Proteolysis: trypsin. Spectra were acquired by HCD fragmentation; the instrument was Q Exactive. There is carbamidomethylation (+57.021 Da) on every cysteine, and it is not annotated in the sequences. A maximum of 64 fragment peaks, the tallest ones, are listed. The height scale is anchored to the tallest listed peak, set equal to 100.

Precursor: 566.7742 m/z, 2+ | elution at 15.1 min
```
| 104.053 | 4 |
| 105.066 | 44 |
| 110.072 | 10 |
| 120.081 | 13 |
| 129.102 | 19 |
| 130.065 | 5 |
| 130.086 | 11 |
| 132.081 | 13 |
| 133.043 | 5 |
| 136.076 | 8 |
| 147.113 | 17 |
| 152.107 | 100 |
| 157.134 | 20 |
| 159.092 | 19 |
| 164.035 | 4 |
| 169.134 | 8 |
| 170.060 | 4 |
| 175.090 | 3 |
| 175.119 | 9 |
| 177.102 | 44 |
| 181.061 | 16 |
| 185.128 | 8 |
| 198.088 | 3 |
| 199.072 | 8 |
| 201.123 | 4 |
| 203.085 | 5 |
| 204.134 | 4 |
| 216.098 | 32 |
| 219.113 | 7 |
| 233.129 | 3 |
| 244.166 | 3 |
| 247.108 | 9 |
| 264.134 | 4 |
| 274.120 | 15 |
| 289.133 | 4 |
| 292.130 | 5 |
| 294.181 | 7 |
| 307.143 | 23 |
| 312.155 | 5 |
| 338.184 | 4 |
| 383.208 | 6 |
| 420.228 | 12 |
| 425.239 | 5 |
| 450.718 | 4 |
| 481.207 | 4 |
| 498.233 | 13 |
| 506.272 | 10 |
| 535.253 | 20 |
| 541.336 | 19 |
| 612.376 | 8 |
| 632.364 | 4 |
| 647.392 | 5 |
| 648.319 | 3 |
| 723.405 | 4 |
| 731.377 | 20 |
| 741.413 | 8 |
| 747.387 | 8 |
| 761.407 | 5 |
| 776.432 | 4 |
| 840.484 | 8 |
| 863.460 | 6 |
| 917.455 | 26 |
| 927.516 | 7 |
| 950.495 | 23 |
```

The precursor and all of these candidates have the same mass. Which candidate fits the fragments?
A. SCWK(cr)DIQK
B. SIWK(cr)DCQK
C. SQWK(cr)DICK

Choice C, SQWK(cr)DICK.

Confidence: 99%
Annotated peaks: y1 at 147.113 | y2 at 307.143 | y3 at 420.228 | y4 at 535.253 | y5 at 731.377 | y6 at 917.455 | b2 at 216.098 | y1-H2O at 129.102 | y1-NH3 at 130.086 | y2-H2O at 289.133 | y6-NH3 2+ at 450.718 | b2-H2O at 198.088 | b2-NH3 at 199.072 | internal-K(cr)DI at 425.239 | internal-WK(cr)D at 498.233 | C(cam) immonium at 133.043 | W immonium at 159.092